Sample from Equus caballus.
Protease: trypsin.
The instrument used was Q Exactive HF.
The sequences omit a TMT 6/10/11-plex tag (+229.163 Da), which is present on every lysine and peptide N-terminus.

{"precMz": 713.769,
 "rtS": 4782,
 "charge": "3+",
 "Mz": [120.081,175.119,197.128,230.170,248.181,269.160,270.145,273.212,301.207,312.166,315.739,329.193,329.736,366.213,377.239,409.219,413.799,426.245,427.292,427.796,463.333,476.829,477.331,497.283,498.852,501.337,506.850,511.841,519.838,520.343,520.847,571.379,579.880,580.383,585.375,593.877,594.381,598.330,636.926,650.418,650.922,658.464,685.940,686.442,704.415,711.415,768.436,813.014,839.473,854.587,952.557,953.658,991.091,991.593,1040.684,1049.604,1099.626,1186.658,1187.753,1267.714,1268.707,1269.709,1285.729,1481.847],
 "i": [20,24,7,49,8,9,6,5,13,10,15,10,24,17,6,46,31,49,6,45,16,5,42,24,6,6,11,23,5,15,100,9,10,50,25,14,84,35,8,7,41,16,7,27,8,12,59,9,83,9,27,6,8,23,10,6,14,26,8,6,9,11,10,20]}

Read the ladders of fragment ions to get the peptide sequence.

Precursor: m/z 713.769; charge: 3+; neutral mass: 2138.285 Da.

We read the y series from the C-terminus, starting from water plus a proton (19.018):
y1 175.119: +156.101 = R
y3 329.193: +154.074 = a gap consistent with G + P
y4 426.245: +97.052 = P
y5 497.283: +71.038 = A
y6 598.330: +101.047 = T
y7 711.415: +113.085 = L/I
y8 768.436: +57.021 = G
y9 839.473: +71.037 = A
y10 952.557: +113.084 = L/I
y11 1099.626: +147.069 = F
y12 1186.658: +87.032 = S
y13 1285.729: +99.071 = V
y15 1481.847: +196.118 = a gap consistent with P + V
Remaining mass between the last y ion and MH+: 657.45 = a gap consistent with A + K(+229.16), after taking off the terminal +229.16

b fragments, read from the N-terminus, starting with one proton (1.007):
b1 301.207: +300.200 = A with the terminal +229.16
b2 658.464: +357.257 = K(+229.16)
b4 854.587: +196.123 = a gap consistent with P + V
b5 953.658: +99.071 = V
b6 1040.684: +87.026 = S
b7 1187.753: +147.069 = F

That gives AK<196.123>VSFLAGLTAP<154.074>R; these steps do not settle the rest. Mass does not tell L from I, so L stands for either.

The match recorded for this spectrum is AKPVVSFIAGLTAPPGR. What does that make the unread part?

- PV: calculated 196.121, observed 196.123
- PG: calculated 154.074, observed 154.074
Whole peptide: calculated 2138.298 Da, measured 2138.285.

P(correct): 99%
Interpreted peaks: 175.119 -> y1+; 329.193 -> y3+; 426.245 -> y4+; 497.283 -> y5+; 598.330 -> y6+; 711.415 -> y7+; 768.436 -> y8+; 839.473 -> y9+; 952.557 -> y10+; 1099.626 -> y11+; 1186.658 -> y12+; 1285.729 -> y13+; 1481.847 -> y15+; 301.207 -> b1+; 658.464 -> b2+; 329.736 -> b2++; 854.587 -> b4+; 427.796 -> b4++; 953.658 -> b5+; 477.331 -> b5++; 1040.684 -> b6+; 520.847 -> b6++; 1187.753 -> b7+; 594.381 -> b7++; 650.922 -> b8++; 686.442 -> b9++; 312.166 -> y3-NH3+; 409.219 -> y4-NH3+; 1267.714 -> y13-H2O+; 1268.707 -> y13-NH3+; 511.841 -> b6-H2O++; 585.375 -> b7-H2O++; 813.014 -> b12-H2O++; 273.212 -> a1+; 197.128 -> int PV; 270.145 -> int TAP; 120.081 -> Imm-F; 230.170 -> tag ion; 1269.709 -> y13-NH3+ 13C